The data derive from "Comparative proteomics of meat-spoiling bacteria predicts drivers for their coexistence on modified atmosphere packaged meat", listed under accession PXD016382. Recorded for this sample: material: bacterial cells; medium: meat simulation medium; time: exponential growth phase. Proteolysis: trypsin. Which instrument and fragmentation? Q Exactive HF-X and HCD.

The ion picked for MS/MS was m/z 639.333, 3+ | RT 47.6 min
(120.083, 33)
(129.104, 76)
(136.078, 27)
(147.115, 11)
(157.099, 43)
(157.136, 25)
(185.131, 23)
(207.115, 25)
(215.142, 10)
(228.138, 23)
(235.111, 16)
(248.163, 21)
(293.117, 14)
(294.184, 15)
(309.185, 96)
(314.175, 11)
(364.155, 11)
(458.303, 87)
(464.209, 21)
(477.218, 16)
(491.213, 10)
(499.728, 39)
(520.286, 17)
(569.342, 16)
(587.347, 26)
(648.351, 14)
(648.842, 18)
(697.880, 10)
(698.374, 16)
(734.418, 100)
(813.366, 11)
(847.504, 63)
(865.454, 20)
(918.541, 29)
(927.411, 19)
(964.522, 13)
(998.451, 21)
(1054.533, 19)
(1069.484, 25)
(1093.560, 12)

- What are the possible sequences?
  * LTHQSMDNAALFEPITK 99%

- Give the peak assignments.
  147.12 [y1 +K] | 248.16 [y2 +T] | 458.30 [y4 +PI] | 587.35 [y5 +E] | 734.42 [y6 +F] | 847.50 [y7 +L] | 918.54 [y8 +A] | 215.14 [b2 +LT] | 813.37 [b7] | 927.41 [b8 +N] | 464.21 [b8²⁺] | 998.45 [b9 +A] | 499.73 [b9²⁺] | 1069.48 [b10 +A] | 129.10 [y1-H2O] | 569.34 [y5-H2O] | 491.21 [b9-NH3²⁺] | 157.14 [internal AL-CO] | 185.13 [internal AL] | 120.08 [immonium F]

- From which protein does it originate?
  Acetolactate synthase AlsS (CKN69_12080, A0A5F0MCT4, Carnobacterium divergens), residues 112 to 128; the same sequence is also encoded elsewhere (other genes: 2).